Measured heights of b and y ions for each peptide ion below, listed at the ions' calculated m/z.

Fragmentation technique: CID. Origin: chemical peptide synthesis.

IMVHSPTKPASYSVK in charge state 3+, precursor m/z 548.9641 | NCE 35
245.132 9 b2
246.181 1 y2
327.676 1 y6++
344.200 2 b3
376.203 32 y7++
440.250 2 y8++
447.747 7 b8++
481.259 5 b4
496.277 3 y4
531.792 18 b10++
539.301 11 y10++
568.291 6 b5
583.309 28 y5
651.346 20 y12++
654.346 5 y6
656.840 3 b12++
665.344 3 b6
700.880 100 y13++
749.890 4 b14++
751.398 34 y7
766.392 44 b7
879.493 1 y8
894.487 8 b8
1077.594 5 y10
1164.626 2 y11

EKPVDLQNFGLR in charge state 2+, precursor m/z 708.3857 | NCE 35
258.145 2 b2
345.224 4 y3
454.266 3 b4
492.293 3 y4
569.293 8 b5
579.817 90 y10++
606.336 10 y5
643.864 11 y11++
682.377 3 b6
734.394 14 y6
810.436 1 b7
847.478 26 y7
962.505 26 y8
1061.574 5 y9
1071.547 1 b9
1158.627 100 y10
1241.652 2 b11

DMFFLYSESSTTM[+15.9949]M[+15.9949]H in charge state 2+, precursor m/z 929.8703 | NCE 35
303.112 3 y2
394.143 14 b3
450.148 25 y3
478.178 2 y8++
541.212 17 b4
551.195 50 y4
603.226 1 y10++
652.243 44 y5
654.296 45 b5
659.768 3 y11++
733.302 12 y12++
739.275 73 y6
806.837 19 y13++
817.359 66 b6
826.307 91 y7
872.357 4 y14++
904.391 31 b7
955.350 32 y8
1033.434 26 b8
1042.382 100 y9
1120.466 49 b9
1205.445 93 y10
1207.498 28 b10
1308.545 7 b11
1318.529 30 y11
1409.593 5 b12
1465.597 8 y12
1556.628 4 b13
1703.664 2 b14

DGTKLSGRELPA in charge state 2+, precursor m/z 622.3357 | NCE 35
187.108 22 y2
274.103 3 b3
300.192 3 y3
301.661 1 b6++
321.682 2 y6++
402.198 8 b4
408.222 4 b8++
429.234 3 y4
472.743 10 b9++
485.788 22 y9++
515.282 45 b5
529.285 58 b10++
536.311 8 y10++
564.822 67 y11++
577.812 35 b11++
585.336 5 y5
602.314 11 b6
642.357 23 y6
729.389 85 y7
815.437 3 b8
842.473 73 y8
944.480 9 b9
970.568 4 y9
1057.564 100 b10

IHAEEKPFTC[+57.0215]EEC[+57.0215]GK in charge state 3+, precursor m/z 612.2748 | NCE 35
251.150 14 b2
322.187 3 b3
364.165 2 y3
451.230 1 b4
493.208 1 y4
564.228 4 y9++
580.273 2 b5
628.276 3 y10++
692.797 7 y11++
708.367 1 b6
736.330 2 b12++
757.319 9 y12++
782.281 2 y6
792.837 100 y13++
861.367 2 y14++
883.328 3 y7
1127.450 7 y9